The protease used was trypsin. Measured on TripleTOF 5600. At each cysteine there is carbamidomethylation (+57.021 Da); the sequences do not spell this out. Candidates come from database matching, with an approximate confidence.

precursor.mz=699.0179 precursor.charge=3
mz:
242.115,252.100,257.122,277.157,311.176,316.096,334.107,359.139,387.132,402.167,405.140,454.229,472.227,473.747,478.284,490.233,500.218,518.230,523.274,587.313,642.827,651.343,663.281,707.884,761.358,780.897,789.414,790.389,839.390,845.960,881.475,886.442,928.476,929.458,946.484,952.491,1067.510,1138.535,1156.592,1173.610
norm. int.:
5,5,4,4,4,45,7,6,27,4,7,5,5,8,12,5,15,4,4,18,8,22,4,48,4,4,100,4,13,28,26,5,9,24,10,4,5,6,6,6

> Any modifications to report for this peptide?
The answer is yes: oxidation on M3.

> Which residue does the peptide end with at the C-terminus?
Arginine [R].

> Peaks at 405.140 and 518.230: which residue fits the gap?
A residue mass of 113.084, that of leucine or isoleucine (L/I), matches the observed gap of 113.090.

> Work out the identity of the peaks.
478.28 → y3
946.48 → y8
473.75 → y8^2+
523.27 → y9^2+
1173.61 → y11
587.31 → y11^2+
651.34 → y12^2+
707.88 → y13^2+
789.41 → y14^2+
845.96 → y15^2+
881.48 → y16^2+
334.11 → b3
405.14 → b4
518.23 → b5
761.36 → y6-NH3
928.48 → y8-H2O
929.46 → y8-NH3
1156.59 → y11-NH3
642.83 → y12-NH3^2+
780.90 → y14-NH3^2+
316.10 → b3-H2O
387.13 → b4-H2O
454.23 → b5-CH4SO
500.22 → b5-H2O
663.28 → b6-H2O
490.23 → a5
277.16 → int. LY

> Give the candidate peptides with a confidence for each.
EGM[Oxidation]ALYLQGAVPANADRFR
Probability correct: 99%

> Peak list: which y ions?
y3, y8, y9, y11, y12, y13, y14, y15 and y16.